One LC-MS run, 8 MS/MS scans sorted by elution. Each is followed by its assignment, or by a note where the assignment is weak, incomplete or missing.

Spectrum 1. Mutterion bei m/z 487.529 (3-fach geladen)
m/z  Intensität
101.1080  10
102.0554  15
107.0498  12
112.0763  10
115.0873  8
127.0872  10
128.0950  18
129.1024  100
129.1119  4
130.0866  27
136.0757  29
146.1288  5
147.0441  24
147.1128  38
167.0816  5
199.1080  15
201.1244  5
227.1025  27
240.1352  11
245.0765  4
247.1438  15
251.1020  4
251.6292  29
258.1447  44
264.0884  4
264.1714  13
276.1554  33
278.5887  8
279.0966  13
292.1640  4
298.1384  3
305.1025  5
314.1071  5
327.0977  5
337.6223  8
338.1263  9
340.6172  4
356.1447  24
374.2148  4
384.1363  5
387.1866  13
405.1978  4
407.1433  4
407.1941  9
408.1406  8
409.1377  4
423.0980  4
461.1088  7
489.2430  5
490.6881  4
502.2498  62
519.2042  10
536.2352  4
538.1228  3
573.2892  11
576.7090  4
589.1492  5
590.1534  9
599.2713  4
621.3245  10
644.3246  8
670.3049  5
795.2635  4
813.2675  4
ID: not identified

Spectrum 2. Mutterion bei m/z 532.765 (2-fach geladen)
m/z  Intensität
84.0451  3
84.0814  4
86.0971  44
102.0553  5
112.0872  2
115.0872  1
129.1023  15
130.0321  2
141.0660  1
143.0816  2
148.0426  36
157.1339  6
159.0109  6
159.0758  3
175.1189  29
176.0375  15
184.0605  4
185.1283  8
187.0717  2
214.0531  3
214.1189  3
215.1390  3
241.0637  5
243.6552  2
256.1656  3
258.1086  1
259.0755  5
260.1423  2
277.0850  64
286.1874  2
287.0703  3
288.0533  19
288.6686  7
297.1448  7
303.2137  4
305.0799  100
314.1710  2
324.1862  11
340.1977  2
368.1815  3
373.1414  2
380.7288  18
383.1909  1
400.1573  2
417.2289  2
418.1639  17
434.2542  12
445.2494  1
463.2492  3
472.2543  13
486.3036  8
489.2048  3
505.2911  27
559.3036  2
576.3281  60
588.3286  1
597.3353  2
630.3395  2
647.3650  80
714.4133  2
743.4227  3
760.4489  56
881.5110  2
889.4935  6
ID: no peptide assigned

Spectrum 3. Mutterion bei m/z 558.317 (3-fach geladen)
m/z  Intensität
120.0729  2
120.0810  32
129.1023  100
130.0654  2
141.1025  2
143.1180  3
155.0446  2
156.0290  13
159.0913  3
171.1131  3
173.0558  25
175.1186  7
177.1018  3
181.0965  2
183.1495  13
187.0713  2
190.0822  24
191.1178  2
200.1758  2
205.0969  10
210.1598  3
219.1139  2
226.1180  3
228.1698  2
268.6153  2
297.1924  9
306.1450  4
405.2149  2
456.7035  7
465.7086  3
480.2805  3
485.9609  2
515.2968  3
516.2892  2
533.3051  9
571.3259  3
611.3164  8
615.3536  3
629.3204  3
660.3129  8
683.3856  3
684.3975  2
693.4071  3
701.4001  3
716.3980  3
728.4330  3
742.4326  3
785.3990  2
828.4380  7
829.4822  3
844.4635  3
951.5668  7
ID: no confident match

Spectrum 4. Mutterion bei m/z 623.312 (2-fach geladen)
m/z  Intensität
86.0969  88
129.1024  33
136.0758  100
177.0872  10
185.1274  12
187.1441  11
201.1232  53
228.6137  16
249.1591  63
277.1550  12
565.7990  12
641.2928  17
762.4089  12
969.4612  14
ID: KAM[+15.9949]ANYYGRR (confidence 60%); anything else (confidence 40%)
Interpreted peaks:
136.0758,immonium Y

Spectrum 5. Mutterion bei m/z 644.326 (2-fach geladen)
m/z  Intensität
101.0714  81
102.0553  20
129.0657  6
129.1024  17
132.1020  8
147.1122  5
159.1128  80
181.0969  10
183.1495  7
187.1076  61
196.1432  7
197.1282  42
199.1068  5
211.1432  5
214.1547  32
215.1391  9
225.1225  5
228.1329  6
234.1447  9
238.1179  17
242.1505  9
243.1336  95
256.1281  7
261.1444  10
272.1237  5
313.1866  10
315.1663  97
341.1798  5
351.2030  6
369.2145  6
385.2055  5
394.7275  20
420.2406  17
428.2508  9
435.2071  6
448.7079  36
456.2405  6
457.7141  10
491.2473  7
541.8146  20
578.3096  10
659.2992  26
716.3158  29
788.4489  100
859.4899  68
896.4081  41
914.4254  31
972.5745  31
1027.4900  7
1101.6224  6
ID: SGEKDAAGPTLEI (confidence 90%)
Molecular formula: C54H90N14O22
Interpreted peaks:
132.1020,y1
261.1444,y2
659.2992,b7
716.3158,b8
914.4254,b10
457.7141,b10(2+)
243.1336,y2-H2O
896.4081,b10-H2O
448.7079,b10-H2O(2+)
238.1179,internal GPT-H2O
256.1281,internal GPT
369.2145,internal GPTL
102.0553,immonium E
Further peaks fit a co-eluting peptide: SVQIAPLSASVSK (2+, m/z 643.87): y1 147.1122, b2 187.1076, y2 234.1447, b3 315.1663, b4 428.2508, y8 788.4489, y9 859.4899, y10 972.5745

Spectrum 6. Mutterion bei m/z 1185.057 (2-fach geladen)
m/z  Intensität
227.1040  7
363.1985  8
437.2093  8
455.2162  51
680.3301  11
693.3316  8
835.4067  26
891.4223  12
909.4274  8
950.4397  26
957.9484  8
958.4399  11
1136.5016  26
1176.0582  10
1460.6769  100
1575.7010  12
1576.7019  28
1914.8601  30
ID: QTGPAPELDPQVADDAAAAGMTSR (confidence 90%)
Molecular formula: C97H157N29O38S
Interpreted peaks:
363.1985,y3
693.3316,y7
835.4067,y9
950.4397,y10
1136.5016,y12
1460.6769,y15
1575.7010,y16
1914.8601,y19
957.9484,y19(2+)
455.2162,b5
909.4274,b9
437.2093,b5-H2O
891.4223,b9-H2O
1176.0582,p-H2O(2+)
227.1040,internal PE

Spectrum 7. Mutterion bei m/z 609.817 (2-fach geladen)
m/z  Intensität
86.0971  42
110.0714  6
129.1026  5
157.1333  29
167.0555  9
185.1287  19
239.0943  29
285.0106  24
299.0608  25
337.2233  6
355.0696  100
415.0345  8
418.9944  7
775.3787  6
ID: ALTSAGGWWAAK (confidence 60%); anything else (confidence 40%)
Interpreted peaks:
775.3787,y7
185.1287,b2
129.1026,y1-H2O
157.1333,a2
86.0971,immonium L/I

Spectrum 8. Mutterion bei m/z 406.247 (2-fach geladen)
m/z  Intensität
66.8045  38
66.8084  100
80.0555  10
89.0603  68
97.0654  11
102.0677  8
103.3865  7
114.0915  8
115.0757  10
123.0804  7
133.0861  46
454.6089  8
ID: LPAQRAR (confidence 45%); anything else (confidence 55%)
Interpreted peaks: none made

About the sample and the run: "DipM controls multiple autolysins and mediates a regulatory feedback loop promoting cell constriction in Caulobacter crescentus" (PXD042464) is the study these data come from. This sample is of Caulobacter vibrioides origin. The study maps protein interaction partners of the cell-division regulator DipM and its autolysin targets in Caulobacter crescentus by crosslinking co-immunoprecipitation and mass spectrometry. These runs belong to the SdpA-FLAG bait experiment, in which the FLAG-tagged lytic transglycosylase SdpA is compared with an untagged SdpA control strain. The sample: strain: NA1000 derivative; material: cells; extract: anti-FLAG co-immunoprecipitation after formaldehyde crosslinking. The proteins had been digested by trypsin. Acquisition: HCD on Q Exactive Plus.